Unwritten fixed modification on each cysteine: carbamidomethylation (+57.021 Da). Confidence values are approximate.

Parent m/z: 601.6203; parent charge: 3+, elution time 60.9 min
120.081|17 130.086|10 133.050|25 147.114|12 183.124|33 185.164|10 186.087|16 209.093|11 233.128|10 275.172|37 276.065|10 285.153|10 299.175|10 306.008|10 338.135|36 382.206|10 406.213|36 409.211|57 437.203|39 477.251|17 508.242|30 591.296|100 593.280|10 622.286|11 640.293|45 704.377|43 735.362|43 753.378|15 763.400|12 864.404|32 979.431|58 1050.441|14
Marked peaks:
mz,ion
147.114,y1 +K
275.172,y3 +GA
406.213,y4 +M
477.251,y5 +A
591.296,y6 +N
704.377,y7 +L
864.404,y8 +C
979.431,y9 +D
640.293,b6
753.378,b7 +L
130.086,y1-NH3
209.093,b2-H2O
338.135,b3-H2O
437.203,b4-H2O
508.242,b5-H2O
622.286,b6-H2O
735.362,b7-H2O
186.087,internal AN
276.065,internal DC
285.153,internal VAN
Candidates:
1. EPEVANLADCLNAMGAK | 99%
Modifications: only the fixed ones; Molecular formula: C74H123N21O27S2; Theoretical neutral mass: 1801.8339 Da; Intensity explained: 74%; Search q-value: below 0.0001; Source protein: UDP-N-acetylglucosamine 1-carboxyvinyltransferase (murA, Q57F97); Taxon: Brucella abortus; Measured neutral mass: 1801.839 Da; Stretches of unproven order: E1-N6, G15-A16

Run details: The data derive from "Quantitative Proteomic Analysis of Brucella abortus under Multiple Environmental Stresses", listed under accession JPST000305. Source organism: Brucella abortus. The sample: strain: 104-M; material: cells. The sample was digested using trypsin. Acquisition instrument: Q Exactive.